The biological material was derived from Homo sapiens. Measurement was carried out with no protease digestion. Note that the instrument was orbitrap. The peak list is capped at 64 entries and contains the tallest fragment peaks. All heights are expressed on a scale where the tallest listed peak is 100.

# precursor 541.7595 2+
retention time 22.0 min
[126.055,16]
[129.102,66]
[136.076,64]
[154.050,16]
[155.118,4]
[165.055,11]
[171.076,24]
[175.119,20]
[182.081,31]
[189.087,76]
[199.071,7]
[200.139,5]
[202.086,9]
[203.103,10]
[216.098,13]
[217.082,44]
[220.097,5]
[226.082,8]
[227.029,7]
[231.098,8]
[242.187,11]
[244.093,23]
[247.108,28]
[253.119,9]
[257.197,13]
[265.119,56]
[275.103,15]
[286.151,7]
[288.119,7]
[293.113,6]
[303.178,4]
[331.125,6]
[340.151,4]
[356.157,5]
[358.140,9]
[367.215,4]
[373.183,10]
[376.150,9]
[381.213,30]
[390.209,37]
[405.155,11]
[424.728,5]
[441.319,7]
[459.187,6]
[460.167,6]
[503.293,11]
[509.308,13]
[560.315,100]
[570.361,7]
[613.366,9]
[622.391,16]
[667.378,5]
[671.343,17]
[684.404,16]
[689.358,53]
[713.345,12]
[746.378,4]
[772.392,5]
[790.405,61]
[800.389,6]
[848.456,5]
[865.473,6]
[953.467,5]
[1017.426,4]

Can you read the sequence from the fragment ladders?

Precursor record: m/z 541.7595 | charge 2+ | neutral mass 1081.504 Da.

y series (read from the C-terminus; start 19.018, water plus a proton):
y1 175.119: +156.101 = R
y2 303.178: +128.059 = Q
y3 390.209: +87.031 = S
y4 503.293: +113.084 = L/I
y5 560.315: +57.022 = G
y6 689.358: +129.043 = E
y7 790.405: +101.047 = T
y8 953.467: +163.062 = Y
From the final y ion to the whole peptide (MH+): 129.04 = E

The peptide matched here is EYTEGISQR; its mass is calculated as 1081.504 Da. Caveat: nothing in these steps tells L from I.

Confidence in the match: 0.99
Assigned peaks: 175.12 is y1 +R, 303.18 is y2 +Q, 390.21 is y3 +S, 503.29 is y4 +I, 560.32 is y5 +G, 689.36 is y6 +E, 790.41 is y7 +T, 953.47 is y8 +Y, 293.11 is b2 +EY, 286.15 is y2-NH3, 373.18 is y3-NH3, 671.34 is y6-H2O, 772.39 is y7-H2O, 275.10 is b2-H2O, 376.15 is b3-H2O, 265.12 is a2, 203.10 is int(TE-CO), 216.10 is int(SQ), 231.10 is int(TE), 288.12 is int(TEG), 136.08 is Y immonium
Looks chimeric with: SENELKKAY (2+), giving 182.08 is y1, 217.08 is b2, 253.12 is y2, 331.13 is b3, 381.21 is y3, 460.17 is b4, 509.31 is y4, 622.39 is y5, 865.47 is y7